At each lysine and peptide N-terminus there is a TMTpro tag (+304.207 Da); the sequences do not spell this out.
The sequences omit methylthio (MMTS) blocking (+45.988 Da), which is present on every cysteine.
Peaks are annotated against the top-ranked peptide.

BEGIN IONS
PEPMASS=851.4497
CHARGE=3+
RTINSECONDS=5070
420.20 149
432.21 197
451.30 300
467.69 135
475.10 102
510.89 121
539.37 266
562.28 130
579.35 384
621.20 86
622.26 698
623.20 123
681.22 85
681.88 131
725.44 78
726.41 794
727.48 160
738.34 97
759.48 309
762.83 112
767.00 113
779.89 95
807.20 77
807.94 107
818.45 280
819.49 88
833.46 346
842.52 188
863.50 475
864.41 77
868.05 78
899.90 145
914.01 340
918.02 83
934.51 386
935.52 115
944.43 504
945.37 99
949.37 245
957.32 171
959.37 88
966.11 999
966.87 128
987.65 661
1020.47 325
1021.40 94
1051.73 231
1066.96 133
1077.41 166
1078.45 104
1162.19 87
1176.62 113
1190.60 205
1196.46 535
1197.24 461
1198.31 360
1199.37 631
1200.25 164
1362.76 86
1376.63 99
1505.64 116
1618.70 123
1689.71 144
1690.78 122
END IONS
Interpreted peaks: [(451.30, "y1 +K"), (579.35, "y2 +Q"), (726.41, "y3 +F"), (863.50, "y4 +H"), (432.21, "y4++"), (934.51, "y5 +A"), (467.69, "y5++"), (1176.62, "y7 +EI"), (1362.76, "y9 +GE"), (681.88, "y9++"), (738.34, "y10++ +I"), (767.00, "y11++ +G"), (868.05, "y13++ +MA"), (966.11, "y15++ +PV"), (1066.96, "y17++ +SD"), (420.20, "b1 +D"), (622.26, "b3 +SD"), (818.45, "b5 +PV"), (949.37, "b6 +M"), (1020.47, "b7 +A"), (1077.41, "b8 +G"), (539.37, "b8++"), (1190.60, "b9 +I"), (1376.63, "b11 +GE"), (1505.64, "b12 +E"), (1618.70, "b13 +I"), (1689.71, "b14 +A"), (914.01, "b15++ +H"), (987.65, "b16++ +F"), (1051.73, "b17++ +Q"), (562.28, "y2-NH3"), (623.20, "b3 isotope"), (727.48, "y3 isotope"), (819.49, "b5 isotope"), (864.41, "y4 isotope"), (935.52, "y5 isotope"), (1021.40, "b7 isotope"), (1078.45, "b8 isotope"), (1690.78, "b14 isotope")]
Putative peptide: DSDPVMAGIGEEIAHFQK (confident, 99%)
Elemental formula: C100[13C]14H180N24[15N]4O35S; Calculated monoisotopic mass: 2551.3238 Da; Backbone bonds with an ion: 14 of 17; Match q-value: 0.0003; From protein: Nuclear pore complex protein Nup214 (NUP214, P35658); Measured neutral mass: 2551.327 Da; Stretches of unproven order: S2-D3, P4-V5, G10-E11

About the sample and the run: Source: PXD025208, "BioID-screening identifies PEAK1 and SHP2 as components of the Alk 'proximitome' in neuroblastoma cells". The biological source of the sample is Homo sapiens. The study used BioID proximity labelling to identify proteins near the receptor tyrosine kinase ALK in neuroblastoma cells. Cells expressing inducible ALK-BirA* fusions were stimulated with ALKAL ligands with or without the ALK inhibitor lorlatinib. Biotinylated proteins were pulled down and quantified by TMT multiplexing. Sample conditions: strain: neuroblastoma cell line expressing inducible ALK-BirA*; material: cells; extract: streptavidin pull-down of biotinylated proteins. Enzyme: trypsin. The fragmentation method was CID, and the measurements were made on Orbitrap Fusion Lumos. The fragment scans are low resolution (about ±0.5 m/z).